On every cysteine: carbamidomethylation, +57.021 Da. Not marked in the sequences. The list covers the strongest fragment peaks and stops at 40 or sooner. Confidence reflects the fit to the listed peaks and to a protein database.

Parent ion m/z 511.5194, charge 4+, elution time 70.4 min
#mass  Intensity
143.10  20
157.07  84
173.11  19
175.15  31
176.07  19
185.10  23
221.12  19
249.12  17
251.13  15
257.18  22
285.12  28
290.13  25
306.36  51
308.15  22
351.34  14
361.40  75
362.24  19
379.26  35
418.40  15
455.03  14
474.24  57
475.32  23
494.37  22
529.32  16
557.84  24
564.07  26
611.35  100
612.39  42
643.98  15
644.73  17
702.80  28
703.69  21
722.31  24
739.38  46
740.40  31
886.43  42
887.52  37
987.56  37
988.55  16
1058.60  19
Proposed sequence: LAGIHFTGSTATFQHLWR - 99%
Modified residues: none | Formula: C95H139N27O24 | Error: -0.1 ppm | Intensity explained: 53% | Backbone bonds with an ion: 9 of 17 | Protein's organism: Mycolicibacterium smegmatis | Neutral mass: 2042.048 Da
Annotation: 611.35 y4+, 157.07 y1-H2O+ or a2+, 474.24 y3+, 306.36 y4++, 739.38 y5+, 612.39 y4+ isotope, 886.43 y6+, 987.56 y7+, 175.15 y1+, 702.80 y12++, 722.31 b7-H2O+ or y5-NH3+, 185.10 b2+, 475.32 y3+ isotope, 494.37 y7++, 1058.60 y8+, 988.55 y7+ isotope

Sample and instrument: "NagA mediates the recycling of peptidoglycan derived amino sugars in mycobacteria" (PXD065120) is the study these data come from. The sample material stems from Mycolicibacterium smegmatis. Recorded for this sample: material: whole cells; medium: Middlebrook 7H9; time: mid-exponential phase (OD600 0.8); genotype: nagA deletion mutant. enzyme=trypsin. Instrument of acquisition: Orbitrap Fusion. The fragment scans are low resolution (about ±0.5 m/z).